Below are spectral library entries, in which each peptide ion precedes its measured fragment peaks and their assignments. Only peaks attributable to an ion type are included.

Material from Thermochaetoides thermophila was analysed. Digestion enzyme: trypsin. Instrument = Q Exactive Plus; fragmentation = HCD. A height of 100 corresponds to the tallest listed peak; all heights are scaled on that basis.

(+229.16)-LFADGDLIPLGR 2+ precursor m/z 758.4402
- <112.087, 4> <immonium R-NH3>
- <120.080, 11> <immonium F>
- <158.092, 4> <y1-NH3>
- <175.118, 24> <y1>
- <183.149, 11> <int. IP-CO>
- <211.143, 9> <int. IP>
- <215.113, 4> <y2-NH3>
- <230.169, 61> <cleaved tag>
- <232.140, 7> <y2>
- <268.165, 5> <int. PLG>
- <315.258, 31> <a1>
- <343.253, 50> <b1>
- <425.249, 33> <y4-NH3>
- <442.276, 47> <y4>
- <462.327, 6> <a2>
- <490.321, 30> <b2>
- <533.365, 3> <a3>
- <555.361, 8> <y5>
- <561.358, 15> <b3>
- <668.444, 96> <y6>
- <676.385, 60> <b4>
- <733.412, 4> <b5>
- <749.434, 14> <precursor-H2O++>
- <766.446, 3> <y7-NH3>
- <783.475, 3> <y7>
- <840.492, 83> <y8>
- <848.434, 100> <b6>
- <933.526, 5> <a7>
- <955.520, 20> <y9>
- <961.517, 59> <b7>
- <1026.556, 27> <y10>
- <1046.607, 6> <a8>
- <1074.601, 56> <b8>
- <1173.624, 54> <y11>
- <1284.740, 3> <b10>
- <1341.753, 4> <b11>
Assignment confidence: 99%